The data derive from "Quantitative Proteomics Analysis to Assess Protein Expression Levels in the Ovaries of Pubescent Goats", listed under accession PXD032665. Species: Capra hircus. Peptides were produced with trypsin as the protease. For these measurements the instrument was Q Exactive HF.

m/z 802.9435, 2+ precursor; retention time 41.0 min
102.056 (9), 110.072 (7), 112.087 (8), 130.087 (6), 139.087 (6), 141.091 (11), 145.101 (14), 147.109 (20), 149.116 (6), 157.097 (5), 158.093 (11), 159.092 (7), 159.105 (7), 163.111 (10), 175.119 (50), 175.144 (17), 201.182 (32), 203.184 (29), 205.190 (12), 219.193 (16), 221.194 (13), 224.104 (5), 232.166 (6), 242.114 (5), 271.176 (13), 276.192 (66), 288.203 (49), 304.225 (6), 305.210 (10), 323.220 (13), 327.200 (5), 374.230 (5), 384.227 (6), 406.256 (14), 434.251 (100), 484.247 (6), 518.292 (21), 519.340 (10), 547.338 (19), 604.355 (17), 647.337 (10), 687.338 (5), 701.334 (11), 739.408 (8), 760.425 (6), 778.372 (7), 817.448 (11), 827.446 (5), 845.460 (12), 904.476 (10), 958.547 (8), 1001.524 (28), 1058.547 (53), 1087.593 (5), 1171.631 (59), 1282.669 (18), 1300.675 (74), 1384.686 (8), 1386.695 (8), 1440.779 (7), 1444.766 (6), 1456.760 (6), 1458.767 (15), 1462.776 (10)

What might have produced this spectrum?
[iTRAQ8plex]-ELGPSGIETELR, near certain, 99%

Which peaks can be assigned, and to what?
{"immonium E": 102.056, "immonium R-NH3": 112.087, "y1-NH3": 158.093, "y1": 175.119, "internal-GPS-H2O": 224.104, "internal-GPS": 242.114, "y2-NH3": 271.176, "y2": 288.203, "intact tag": 305.210, "a1": 406.256, "b1": 434.251, "y4": 518.292, "a2": 519.340, "b2": 547.338, "b3": 604.355, "y5": 647.337, "y6": 760.425, "y7": 817.448, "b6-H2O": 827.446, "b6": 845.460, "y8": 904.476, "b7": 958.547, "y9": 1001.524, "y10": 1058.547, "b8": 1087.593, "y11": 1171.631}

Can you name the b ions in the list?
b1, b2, b3, b6, b7 and b8.

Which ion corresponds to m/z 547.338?
m/z 547.338 represents b2, namely the first 2 residues (EL), charge 1+.

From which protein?
Small-subunit processome Utp21 domain-containing protein (A0A8C2P6N8), residues 849 to 860 (shared; other genes: 3).